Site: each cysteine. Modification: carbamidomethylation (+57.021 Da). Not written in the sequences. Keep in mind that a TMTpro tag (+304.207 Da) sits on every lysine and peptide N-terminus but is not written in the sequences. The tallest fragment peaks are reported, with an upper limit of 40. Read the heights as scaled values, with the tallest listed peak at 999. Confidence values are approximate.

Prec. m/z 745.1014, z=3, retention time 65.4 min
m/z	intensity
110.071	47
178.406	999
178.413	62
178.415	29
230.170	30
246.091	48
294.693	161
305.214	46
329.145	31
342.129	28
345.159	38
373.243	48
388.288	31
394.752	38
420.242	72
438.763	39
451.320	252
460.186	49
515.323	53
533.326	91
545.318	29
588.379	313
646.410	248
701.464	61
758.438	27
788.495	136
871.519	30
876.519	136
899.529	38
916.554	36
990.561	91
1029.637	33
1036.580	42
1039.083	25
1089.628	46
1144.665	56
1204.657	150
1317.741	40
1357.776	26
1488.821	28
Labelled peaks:
y(1) +K: 451.320
y(2) +H: 588.379
y(2) 2+: 294.693
y(3) +I: 701.464
y(4) +S: 788.495
y(4) 2+: 394.752
y(5) +Q: 916.554
y(6) +L: 1029.637
y(6) 2+: 515.323
y(7) +D: 1144.665
y(9) +NV: 1357.776
y(10) +M: 1488.821
b(1) +D: 420.242
b(2) +I: 533.326
b(3) +I: 646.410
b(5) +VM: 876.519
b(6) +N: 990.561
b(7) +V: 1089.628
b(8) +D: 1204.657
b(9) +L: 1317.741
y(5)-NH3: 899.529
MN internal: 246.091
NVD internal: 329.145
VMN internal: 345.159
MNVD internal: 460.186
imm(H): 110.071
cleaved tag: 305.214
Leading candidate: DIIVMNVDLQSIHK (confidence 99%)
PTMs: only the fixed ones | Monoisotopic mass: 2232.2797 Da | Precursor mass error: +1.2 ppm | Matched intensity: 62% | Bond coverage: 13 of 13 | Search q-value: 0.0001 | Protein match: Intermembrane lipid transfer protein VPS13C (VPS13C, Q709C8) | Position in protein: 1646-1659

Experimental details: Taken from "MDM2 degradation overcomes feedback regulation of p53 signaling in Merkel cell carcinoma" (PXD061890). The material is from Homo sapiens. The proteins had been digested by trypsin. Instrument and fragmentation method: Orbitrap Fusion Lumos, HCD.